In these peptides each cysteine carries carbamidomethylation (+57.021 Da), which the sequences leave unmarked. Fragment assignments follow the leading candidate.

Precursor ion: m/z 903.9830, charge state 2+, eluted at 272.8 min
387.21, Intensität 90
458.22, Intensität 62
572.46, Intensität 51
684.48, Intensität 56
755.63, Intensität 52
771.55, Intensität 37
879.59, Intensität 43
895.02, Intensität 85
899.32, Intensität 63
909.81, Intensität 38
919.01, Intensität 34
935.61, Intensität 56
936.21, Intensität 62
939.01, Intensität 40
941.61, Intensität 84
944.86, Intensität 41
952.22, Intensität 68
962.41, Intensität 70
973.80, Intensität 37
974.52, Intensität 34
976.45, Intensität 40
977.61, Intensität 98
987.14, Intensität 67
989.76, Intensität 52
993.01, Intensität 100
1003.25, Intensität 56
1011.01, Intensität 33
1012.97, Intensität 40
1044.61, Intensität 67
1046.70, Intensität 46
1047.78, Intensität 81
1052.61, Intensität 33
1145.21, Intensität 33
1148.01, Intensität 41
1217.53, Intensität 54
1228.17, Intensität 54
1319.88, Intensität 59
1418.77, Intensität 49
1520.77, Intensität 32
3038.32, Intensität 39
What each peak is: y3 = 387.21; y4 = 458.22; y6 = 684.48; y7 = 755.63; y9 = 1046.70; y12 = 1319.88; y13 = 1418.77; b10 = 1052.61; parent-H2O(2+) = 895.02
Call: FGIAVGSECMAILAVIR
Reliability: fairly confident, 90%
PTMs: only the fixed ones; Calculated mass: 1805.9532 Da; Mass error: -1.0 ppm; Intensity explained: 24%; Bond coverage: 7 of 16; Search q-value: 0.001; Taxon: Desulfonema magnum; Precursor neutral mass: 1805.951 Da; Residues the ladder does not order: F1-A4, G6-E8, C9-M10, V15-R17

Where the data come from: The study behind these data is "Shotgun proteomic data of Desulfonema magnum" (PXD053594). The sample was obtained from Desulfonema magnum str. Montpellier. Sample conditions: material: cells; medium: propionate; extract: whole-cell lysate, in-solution tryptic digest (shotgun). The digest was prepared with trypsin. The spectra were recorded on Bruker Daltonics amaZon series. Fragment masses are of low resolution, good to about 0.5 m/z.